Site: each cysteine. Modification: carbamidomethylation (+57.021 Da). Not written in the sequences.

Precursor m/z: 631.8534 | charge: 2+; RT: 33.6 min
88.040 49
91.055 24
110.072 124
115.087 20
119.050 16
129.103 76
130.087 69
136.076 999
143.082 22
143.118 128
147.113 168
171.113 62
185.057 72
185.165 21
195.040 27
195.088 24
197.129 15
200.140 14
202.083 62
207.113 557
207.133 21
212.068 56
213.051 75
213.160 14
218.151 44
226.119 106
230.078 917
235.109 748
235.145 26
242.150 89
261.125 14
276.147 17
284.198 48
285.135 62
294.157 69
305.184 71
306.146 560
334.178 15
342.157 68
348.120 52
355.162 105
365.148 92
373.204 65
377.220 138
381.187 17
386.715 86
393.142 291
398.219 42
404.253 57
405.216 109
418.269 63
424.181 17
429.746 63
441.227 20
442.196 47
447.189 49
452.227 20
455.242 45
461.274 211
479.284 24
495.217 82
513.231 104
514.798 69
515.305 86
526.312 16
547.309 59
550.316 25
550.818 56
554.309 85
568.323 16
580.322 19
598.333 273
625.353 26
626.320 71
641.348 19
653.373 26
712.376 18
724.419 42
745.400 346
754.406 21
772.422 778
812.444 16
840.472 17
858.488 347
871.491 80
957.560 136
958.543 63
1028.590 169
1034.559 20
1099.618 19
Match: YAAVIFHGVSAK - 99%
PTMs: none | Formula: C60H91N15O15 | Explained intensity: 61% | Bonds covered: 11 of 11 | Species: Dictyostelium discoideum | Measured neutral mass: 1261.692 Da
What each peak is:
| m/z | ion |
|---|---|
| 147.113 | y1 |
| 218.151 | y2 |
| 305.184 | y3 |
| 404.253 | y4 |
| 461.274 | y5 |
| 598.333 | y6 |
| 745.400 | y7 |
| 373.204 | y7++ |
| 858.488 | y8 |
| 429.746 | y8++ |
| 957.560 | y9 |
| 479.284 | y9++ |
| 1028.590 | y10 |
| 514.798 | y10++ |
| 1099.618 | y11 |
| 550.316 | y11++ |
| 235.109 | b2 |
| 306.146 | b3 |
| 405.216 | b4 |
| 129.103 | y1-H2O |
| 130.087 | y1-NH3 |
| 200.140 | y2-H2O |
| 580.322 | y6-H2O |
| 840.472 | y8-H2O |
| 207.113 | a2 |
| 377.220 | a4 |
| 115.087 | int AA-CO |
| 143.082 | int AA |
| 143.118 | int AV-CO |
| 171.113 | int AV |
| 185.165 | int VI-CO |
| 195.088 | int HG |
| 213.160 | int VI |
| 242.150 | int AAV |
| 284.198 | int AVI |
| 285.135 | int FH |
| 294.157 | int HGV |
| 342.157 | int FHG |
| 381.187 | int HGVS |
| 398.219 | int IFH |
| 441.227 | int FHGV |
| 455.242 | int IFHG |
| 110.072 | imm(H) |
| 136.076 | imm(Y) |
Probable co-eluting peptide: DNYVPQESAIK [z=2] - b2 230.078, b3 393.142, y4 418.269, y5 547.309, y7 772.422, y8 871.491, y9 1034.559

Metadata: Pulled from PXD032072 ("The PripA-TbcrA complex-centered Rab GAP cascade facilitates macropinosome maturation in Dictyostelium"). Sample species: Dictyostelium discoideum. The protein sample was treated with trypsin for digestion. Spectra from Q Exactive, fragmentation method HCD.